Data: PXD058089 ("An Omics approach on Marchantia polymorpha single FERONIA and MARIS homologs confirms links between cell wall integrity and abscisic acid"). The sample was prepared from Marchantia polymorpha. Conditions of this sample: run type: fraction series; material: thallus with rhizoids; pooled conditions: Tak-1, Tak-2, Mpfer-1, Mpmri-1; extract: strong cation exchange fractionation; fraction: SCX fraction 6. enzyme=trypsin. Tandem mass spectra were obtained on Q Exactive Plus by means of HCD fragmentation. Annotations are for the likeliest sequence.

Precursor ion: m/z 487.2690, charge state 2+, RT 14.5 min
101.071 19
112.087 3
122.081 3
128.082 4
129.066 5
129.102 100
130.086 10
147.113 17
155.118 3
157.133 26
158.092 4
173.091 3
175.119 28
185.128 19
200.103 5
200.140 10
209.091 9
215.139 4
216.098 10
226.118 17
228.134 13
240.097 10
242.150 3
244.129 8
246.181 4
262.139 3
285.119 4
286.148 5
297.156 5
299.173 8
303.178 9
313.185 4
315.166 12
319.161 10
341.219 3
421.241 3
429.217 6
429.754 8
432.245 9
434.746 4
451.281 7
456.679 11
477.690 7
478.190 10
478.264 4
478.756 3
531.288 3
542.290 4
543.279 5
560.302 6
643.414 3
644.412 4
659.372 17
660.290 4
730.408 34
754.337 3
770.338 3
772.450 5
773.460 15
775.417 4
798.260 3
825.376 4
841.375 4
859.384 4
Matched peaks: {"imm. Q": 101.071, "y(1)-H2O": 129.102, "y(1)-NH3": 130.086, "y(1)": 147.113, "b(2)-H2O": 226.118, "b(2)": 244.129, "y(2)": 262.139, "b(3)-H2O": 297.156, "AVQ internal": 299.173, "b(3)": 315.166, "y(3)": 319.161, "VQL internal": 341.219, "y(8)-NH3(2+)": 421.241, "y(8)(2+)": 429.754, "y(4)": 432.245, "parent-H2O(2+)": 478.264, "parent-NH3(2+)": 478.756, "b(5)": 542.290, "y(5)-NH3": 543.279, "y(5)": 560.302, "y(6)": 659.372, "y(7)": 730.408}
Possible peptides:
1. DKAVQLGDK - 0.99
Explained intensity: 51%
Backbone bonds with an ion: 8 of 8
Protein match: Uncharacterized protein (Mp_5g09040, A0AAF6BGG7)
Residues: 124-132
Species: Marchantia polymorpha
Residues whose order the peaks leave open: none